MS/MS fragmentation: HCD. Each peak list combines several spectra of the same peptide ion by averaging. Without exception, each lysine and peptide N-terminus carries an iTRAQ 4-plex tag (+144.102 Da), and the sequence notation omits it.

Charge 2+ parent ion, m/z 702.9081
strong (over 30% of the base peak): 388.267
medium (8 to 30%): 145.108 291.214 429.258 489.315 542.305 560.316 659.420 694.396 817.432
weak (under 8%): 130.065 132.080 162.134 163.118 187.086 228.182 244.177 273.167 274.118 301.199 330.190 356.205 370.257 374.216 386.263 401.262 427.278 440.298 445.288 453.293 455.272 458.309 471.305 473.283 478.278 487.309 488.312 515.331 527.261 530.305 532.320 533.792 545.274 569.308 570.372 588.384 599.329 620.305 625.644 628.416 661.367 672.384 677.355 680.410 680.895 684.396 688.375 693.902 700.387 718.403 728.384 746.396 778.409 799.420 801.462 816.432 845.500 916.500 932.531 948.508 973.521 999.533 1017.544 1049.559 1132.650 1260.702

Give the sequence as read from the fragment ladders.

Given a precursor m/z of 702.9081 and a charge of 2+, the neutral mass equals 1403.802 Da.

Reading the y ions from the C-terminus, with water plus a proton (19.018) as the start:
y1 291.214: +272.196 = K(+144.10)
y2 388.267: +97.053 = P
y3 489.315: +101.048 = T
y4 588.384: +99.069 = V
y5 659.420: +71.036 = A
y6 845.500: +186.080 = W
y7 932.531: +87.031 = S
y9 1132.650: +200.119 = maybe L/I + S, or T + V; order not shown
Interval from the last y ion to the full peptide (MH+): 272.16 = Q with the terminal +144.10

b-ion series, N-terminus onward, starting at 1.007 (a proton):
b1 273.167: +272.160 = Q with the terminal +144.10
b2 374.216: +101.049 = T
b3 473.283: +99.067 = V
b4 560.316: +87.033 = S
b5 746.396: +186.080 = W
b6 817.432: +71.036 = A
b7 916.500: +99.068 = V
b8 1017.544: +101.044 = T
From the last b ion to the whole peptide (MH+, less water): 369.25 = maybe K(+144.10) + P; order not shown

Peptide match QTVSWAVTPK; calc. mass 1403.802 Da.

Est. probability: 0.99
Peak annotations:
| m/z | ion |
|---|---|
| 388.267 | y2 |
| 291.214 | y1 |
| 489.315 | y3 |
| 542.305 | b4-H2O |
| 817.432 | b6 |
| 560.316 | b4 |
| 659.420 | y5 |
| 694.396 | p-NH3++ |
| 145.108 | tag ion |
| 932.531 | y7 |
| 445.288 | a3 |
| 588.384 | y4 |
| 370.257 | y2-H2O |
| 471.305 | y3-H2O |
| 845.500 | y6 |
| 916.500 | b7 |
| 728.384 | b5-H2O |
| 693.902 | p-H2O++ |
| 473.283 | b3 |
| 273.167 | b1 |
| 374.216 | b2 |
| 455.272 | b3-H2O |
| 718.403 | a5 |
| 799.420 | b6-H2O |
| 356.205 | b2-H2O |
| 1017.544 | b8 |
| 746.396 | b5 |
| 570.372 | y4-H2O |
| 274.118 | internal-SW |
| 1132.650 | y9 |
| 999.533 | b8-H2O |
| 532.320 | a4 |